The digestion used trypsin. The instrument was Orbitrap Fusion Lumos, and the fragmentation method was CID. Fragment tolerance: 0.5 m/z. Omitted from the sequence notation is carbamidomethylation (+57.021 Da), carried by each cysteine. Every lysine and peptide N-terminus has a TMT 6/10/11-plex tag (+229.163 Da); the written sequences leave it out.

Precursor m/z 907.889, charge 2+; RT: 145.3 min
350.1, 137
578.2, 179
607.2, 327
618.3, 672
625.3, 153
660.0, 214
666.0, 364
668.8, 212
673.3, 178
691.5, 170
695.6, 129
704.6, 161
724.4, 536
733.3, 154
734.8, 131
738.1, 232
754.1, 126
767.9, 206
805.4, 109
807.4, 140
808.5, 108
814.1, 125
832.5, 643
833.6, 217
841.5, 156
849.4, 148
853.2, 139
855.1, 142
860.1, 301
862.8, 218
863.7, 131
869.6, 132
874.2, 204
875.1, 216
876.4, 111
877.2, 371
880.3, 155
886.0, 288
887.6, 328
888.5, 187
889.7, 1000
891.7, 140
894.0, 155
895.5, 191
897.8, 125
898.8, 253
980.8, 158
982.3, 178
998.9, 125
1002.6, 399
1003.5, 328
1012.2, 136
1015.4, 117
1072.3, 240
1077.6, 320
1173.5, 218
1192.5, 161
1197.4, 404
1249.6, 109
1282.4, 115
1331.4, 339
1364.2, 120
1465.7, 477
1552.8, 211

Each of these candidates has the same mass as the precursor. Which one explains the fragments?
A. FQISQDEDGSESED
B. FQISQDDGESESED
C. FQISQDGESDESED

A fits best. Totals of matched b and y ions: 11 for A, 9 for B and 7 for C.

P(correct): 99%
Fragment annotation: 350.1 y3, 618.3 b3, 738.1 y7, 805.4 a5, 849.4 y8-H2O, 898.8 p-H2O++, 982.3 y9, 1077.6 b7, 1192.5 b8, 1197.4 y11, 1249.6 b9, 1465.7 b11, 1552.8 b12